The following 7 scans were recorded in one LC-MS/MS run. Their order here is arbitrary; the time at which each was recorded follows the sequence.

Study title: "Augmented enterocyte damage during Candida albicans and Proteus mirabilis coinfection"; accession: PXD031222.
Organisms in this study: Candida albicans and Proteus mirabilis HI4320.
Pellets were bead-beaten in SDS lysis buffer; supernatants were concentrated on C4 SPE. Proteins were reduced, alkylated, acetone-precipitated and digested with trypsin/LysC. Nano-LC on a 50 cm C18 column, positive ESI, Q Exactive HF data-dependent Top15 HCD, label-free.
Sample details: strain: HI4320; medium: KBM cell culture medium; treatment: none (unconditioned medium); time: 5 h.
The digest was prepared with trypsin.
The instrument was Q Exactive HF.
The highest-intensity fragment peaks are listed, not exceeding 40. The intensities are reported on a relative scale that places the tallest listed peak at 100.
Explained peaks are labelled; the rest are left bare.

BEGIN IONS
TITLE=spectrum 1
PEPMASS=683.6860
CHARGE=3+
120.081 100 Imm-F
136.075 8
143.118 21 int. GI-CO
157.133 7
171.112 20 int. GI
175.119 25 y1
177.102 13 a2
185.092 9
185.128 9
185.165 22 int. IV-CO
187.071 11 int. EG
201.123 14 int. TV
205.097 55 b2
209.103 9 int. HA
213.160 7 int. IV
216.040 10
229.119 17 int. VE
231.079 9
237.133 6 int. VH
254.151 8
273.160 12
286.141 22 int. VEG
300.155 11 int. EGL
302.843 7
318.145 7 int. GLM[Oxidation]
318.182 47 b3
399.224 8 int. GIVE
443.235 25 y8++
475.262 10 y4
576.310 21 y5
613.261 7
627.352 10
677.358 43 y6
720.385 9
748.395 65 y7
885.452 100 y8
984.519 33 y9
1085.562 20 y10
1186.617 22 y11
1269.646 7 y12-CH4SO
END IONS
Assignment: FGIVEGLM[Oxidation]TTVHATTATQR, probability 0.99
Retention time: 121.0 min

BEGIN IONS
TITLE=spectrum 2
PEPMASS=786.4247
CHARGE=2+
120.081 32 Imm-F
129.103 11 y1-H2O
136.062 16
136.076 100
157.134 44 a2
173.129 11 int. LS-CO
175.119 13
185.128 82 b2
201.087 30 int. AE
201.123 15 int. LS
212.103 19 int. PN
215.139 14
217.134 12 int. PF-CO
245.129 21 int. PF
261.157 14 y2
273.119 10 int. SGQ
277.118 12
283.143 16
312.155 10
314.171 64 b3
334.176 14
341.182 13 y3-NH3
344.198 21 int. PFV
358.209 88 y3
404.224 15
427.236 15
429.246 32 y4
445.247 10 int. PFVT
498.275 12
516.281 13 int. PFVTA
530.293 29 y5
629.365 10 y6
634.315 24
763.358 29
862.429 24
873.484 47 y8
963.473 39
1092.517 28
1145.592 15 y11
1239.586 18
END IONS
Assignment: IAELSGQPFVTAPNK, probability 0.99
Probably mixed in: LGYFETVETETQR/2 at m/z 786.88, with 175.119 = y1, 334.176 = b3, 404.224 = y3, 634.315 = y5, 763.358 = y6, 862.429 = y7, 963.473 = y8, 1092.517 = y9, 1239.586 = y10
Retention time: 73.9 min

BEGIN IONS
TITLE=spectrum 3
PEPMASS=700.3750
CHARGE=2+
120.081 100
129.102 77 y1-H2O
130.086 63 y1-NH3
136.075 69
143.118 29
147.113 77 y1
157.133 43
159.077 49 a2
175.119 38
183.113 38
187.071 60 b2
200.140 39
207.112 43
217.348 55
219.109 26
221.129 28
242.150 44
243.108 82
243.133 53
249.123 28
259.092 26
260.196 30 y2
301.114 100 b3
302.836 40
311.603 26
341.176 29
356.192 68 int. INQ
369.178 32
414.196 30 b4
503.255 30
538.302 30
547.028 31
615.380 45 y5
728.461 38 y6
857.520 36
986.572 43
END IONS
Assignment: ADNLEEINQLLK, probability 0.99
Retention time: 121.7 min

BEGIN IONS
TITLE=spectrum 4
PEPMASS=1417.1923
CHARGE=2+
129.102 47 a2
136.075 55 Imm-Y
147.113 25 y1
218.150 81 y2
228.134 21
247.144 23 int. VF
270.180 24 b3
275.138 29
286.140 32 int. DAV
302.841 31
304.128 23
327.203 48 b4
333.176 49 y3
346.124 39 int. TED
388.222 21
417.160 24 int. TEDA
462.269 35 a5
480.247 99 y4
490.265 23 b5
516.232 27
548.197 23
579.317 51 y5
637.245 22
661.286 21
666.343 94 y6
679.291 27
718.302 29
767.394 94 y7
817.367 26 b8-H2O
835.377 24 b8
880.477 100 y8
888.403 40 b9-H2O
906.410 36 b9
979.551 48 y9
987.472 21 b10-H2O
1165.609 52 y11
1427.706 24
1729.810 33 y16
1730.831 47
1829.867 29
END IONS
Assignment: GVLGYTEDAVVSTDFNGEVLTSVFDAK, probability 0.99
Retention time: 196.2 min

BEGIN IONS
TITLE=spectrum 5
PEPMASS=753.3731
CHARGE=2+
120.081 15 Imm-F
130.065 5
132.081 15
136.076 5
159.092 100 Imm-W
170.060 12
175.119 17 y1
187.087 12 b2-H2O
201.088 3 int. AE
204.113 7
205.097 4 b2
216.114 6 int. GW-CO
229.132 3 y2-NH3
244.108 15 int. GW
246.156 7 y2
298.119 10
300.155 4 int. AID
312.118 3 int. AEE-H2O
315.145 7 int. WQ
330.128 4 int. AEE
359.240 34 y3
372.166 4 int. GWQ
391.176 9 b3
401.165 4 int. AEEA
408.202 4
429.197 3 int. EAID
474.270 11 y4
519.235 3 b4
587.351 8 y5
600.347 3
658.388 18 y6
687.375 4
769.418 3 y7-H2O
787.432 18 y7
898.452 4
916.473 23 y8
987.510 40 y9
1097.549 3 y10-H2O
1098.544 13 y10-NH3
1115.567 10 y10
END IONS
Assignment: FGWQAEEAIDIAR, probability 0.99
Retention time: 123.4 min

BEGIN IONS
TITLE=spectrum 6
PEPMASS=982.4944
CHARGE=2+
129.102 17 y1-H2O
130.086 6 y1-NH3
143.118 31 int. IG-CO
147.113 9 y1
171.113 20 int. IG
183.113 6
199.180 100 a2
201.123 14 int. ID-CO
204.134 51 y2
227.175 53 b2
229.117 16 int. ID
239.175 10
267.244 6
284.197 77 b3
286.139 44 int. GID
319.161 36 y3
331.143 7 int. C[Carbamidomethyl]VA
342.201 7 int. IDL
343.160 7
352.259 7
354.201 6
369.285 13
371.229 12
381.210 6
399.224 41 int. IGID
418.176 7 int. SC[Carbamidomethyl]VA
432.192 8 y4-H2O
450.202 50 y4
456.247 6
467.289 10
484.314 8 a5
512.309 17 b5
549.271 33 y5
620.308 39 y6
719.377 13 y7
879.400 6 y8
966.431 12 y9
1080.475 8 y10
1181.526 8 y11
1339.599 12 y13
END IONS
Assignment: IIGIDLGTTNSC[Carbamidomethyl]VAVMDGK, probability 0.99
Retention time: 135.6 min

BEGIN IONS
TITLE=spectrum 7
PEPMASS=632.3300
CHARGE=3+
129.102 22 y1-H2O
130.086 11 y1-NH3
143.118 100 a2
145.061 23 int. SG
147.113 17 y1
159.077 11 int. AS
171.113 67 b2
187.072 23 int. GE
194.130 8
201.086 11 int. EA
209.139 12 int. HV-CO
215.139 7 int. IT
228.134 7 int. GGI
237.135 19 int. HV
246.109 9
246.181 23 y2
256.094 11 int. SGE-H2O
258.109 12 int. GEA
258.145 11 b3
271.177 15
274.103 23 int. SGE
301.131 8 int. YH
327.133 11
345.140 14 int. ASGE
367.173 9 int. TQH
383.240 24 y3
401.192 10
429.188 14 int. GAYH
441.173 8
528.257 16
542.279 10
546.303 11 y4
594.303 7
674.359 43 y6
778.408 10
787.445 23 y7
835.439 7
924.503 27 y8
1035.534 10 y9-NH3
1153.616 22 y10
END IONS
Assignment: VASGEAGGITQHIGAYHVK, probability 0.99
Retention time: 42.3 min